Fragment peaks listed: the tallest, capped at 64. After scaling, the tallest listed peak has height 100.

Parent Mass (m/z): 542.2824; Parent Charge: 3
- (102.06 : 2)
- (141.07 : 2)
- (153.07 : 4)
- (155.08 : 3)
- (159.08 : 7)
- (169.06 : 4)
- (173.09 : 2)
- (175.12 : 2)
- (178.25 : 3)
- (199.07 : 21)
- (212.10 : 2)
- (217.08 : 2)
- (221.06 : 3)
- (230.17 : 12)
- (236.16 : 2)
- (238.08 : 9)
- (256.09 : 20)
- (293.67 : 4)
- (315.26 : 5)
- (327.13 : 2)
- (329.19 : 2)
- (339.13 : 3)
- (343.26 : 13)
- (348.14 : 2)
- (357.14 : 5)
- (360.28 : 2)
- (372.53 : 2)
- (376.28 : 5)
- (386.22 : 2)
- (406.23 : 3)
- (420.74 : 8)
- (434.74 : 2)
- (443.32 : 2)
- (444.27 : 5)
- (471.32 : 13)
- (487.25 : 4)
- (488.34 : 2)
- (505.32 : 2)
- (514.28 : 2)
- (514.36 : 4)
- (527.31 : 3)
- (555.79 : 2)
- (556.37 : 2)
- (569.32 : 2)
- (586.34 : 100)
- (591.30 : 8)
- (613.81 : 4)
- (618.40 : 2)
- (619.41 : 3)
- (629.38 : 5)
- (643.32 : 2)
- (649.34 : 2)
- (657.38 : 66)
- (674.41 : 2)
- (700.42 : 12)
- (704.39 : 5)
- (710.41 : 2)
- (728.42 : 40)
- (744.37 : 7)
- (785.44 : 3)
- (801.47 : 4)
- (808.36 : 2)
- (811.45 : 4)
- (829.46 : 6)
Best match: (tmt)-VDM(ox)LITEQGAM(ox)R - weak, 55%
Precursor neutral mass: 1623.825 Da
Peak labels: immonium E at 102.06, y2-NH3++ at 153.07, y1 at 175.12, cleaved tag at 230.17, y3-CH4SO at 329.19, y4-CH4SO at 386.22, b2 at 444.27, y5-CH4SO at 514.28, b3-CH4SO at 527.31, b3 at 591.30, y6-CH4SO at 643.32, b4 at 704.39, y7-CH4SO at 744.37, y7 at 808.36

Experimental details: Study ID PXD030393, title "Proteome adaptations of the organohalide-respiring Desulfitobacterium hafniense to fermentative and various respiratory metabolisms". Sample source (organism): Desulfitobacterium hafniense DCB-2. Sample details: strain: DCB-2; material: cells; extract: OFF-Gel peptide fraction; fraction: 01. Digested with trypsin. Acquisition: HCD on Orbitrap Fusion Lumos.